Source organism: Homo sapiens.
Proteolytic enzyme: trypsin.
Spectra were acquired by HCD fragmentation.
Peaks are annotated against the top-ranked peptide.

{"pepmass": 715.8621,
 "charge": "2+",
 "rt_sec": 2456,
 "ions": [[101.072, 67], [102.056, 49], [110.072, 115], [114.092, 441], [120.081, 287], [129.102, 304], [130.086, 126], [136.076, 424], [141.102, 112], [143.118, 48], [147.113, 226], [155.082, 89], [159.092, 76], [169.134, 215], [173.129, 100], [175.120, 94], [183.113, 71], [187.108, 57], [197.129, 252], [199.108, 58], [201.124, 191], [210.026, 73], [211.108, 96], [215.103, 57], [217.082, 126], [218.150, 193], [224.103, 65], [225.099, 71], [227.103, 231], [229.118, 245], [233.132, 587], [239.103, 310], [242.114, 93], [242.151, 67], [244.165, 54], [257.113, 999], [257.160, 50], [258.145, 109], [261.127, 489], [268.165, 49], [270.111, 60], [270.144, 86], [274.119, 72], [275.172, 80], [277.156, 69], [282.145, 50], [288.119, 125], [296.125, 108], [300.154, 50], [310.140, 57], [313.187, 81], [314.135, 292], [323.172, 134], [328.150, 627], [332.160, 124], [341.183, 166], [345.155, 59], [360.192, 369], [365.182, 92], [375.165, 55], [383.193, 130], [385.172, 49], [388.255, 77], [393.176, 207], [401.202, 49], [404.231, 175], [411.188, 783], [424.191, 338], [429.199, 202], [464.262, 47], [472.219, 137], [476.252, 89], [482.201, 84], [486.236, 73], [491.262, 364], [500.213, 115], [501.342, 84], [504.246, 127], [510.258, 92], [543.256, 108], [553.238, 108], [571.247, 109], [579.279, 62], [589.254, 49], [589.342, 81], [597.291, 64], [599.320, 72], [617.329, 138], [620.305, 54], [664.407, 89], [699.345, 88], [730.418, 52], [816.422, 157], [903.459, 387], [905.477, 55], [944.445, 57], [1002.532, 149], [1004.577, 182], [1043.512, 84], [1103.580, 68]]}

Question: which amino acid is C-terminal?
It is lysine (K).

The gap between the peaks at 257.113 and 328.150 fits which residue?
Spacing 71.037 -> alanine (A), residue mass 71.037.

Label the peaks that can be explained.
147.113 is y1 | 218.150 is y2 | 404.231 is y3 | 491.262 is y4 | 620.305 is y5 | 816.422 is y7 | 903.459 is y8 | 1002.532 is y9 | 1103.580 is y10 | 257.113 is b2 | 328.150 is b3 | 429.199 is b4 | 129.102 is y1-H2O | 130.086 is y1-NH3 | 201.124 is y2-NH3 | 699.345 is y6-H2O | 239.103 is b2-H2O | 310.140 is b3-H2O | 411.188 is b4-H2O | 510.258 is b5-H2O | 597.291 is b6-H2O | 114.092 is a1 | 229.118 is a2 | 300.154 is a3 | 401.202 is a4 | 270.111 is internal-DAT-H2O | 288.119 is internal-DAT | 296.125 is internal-PES-H2O | 314.135 is internal-PES | 345.155 is internal-SWA | 500.213 is internal-PESW | 102.056 is immonium E | 159.092 is immonium W

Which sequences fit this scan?
  (ac)-VDATVSVPESWAK | near certain, 99%

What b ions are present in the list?
b2, b3 and b4.

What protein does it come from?
Tektin-3 (TEKT3, Q9BXF9), residues 290 to 302.

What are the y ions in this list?
y1, y2, y3, y4, y5, y7, y8, y9 and y10.